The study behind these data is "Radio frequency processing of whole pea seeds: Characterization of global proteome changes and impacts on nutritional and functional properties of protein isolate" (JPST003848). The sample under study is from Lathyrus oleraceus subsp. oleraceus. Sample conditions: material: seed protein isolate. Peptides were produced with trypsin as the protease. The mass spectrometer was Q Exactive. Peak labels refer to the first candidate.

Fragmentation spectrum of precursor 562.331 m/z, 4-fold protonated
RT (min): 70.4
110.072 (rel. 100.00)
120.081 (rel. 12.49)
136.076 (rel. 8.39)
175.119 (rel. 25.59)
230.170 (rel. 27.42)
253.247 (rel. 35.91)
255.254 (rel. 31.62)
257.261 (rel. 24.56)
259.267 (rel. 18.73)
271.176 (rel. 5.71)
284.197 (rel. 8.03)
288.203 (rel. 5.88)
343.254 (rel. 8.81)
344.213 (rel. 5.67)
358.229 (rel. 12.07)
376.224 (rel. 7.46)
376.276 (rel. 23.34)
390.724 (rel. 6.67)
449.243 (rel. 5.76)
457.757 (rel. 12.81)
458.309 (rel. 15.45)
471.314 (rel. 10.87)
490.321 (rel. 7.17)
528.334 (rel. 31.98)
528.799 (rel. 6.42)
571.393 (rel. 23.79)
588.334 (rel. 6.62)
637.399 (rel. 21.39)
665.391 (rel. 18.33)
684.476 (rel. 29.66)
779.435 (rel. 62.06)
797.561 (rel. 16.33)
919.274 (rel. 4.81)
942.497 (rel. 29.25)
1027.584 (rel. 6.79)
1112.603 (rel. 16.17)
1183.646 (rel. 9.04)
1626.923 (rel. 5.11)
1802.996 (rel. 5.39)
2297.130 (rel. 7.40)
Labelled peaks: 110.072: immonium H; 779.435: b5; 528.334: b3; 684.476: y6; 942.497: b6; 230.170: intact tag; 175.119: y1; 571.393: y5; 637.399: a4; 665.391: b4; 797.561: y7; 1112.603: b8; 458.309: y4; 358.229: b1; 471.314: b2; 1183.646: b9; 136.076: immonium Y; 284.197: internal LLG; 1027.584: b17-H2O 2+; 288.203: y2; 271.176: y2-NH3
Match: (tmt)-QLGHNYIGAEHLLLGLLR, 99%
Modified residues: a TMT 6/10/11-plex tag on the N-terminus | Chemical formula: C100[13C]4H169N28[15N]O26 | Theoretical neutral mass: 2245.2898 Da | Bonds covered: 14 of 17 | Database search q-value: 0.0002 | Neutral mass: 2245.295 Da | Residues the ladder does not order: I7-G8, E10-H11, G15-L16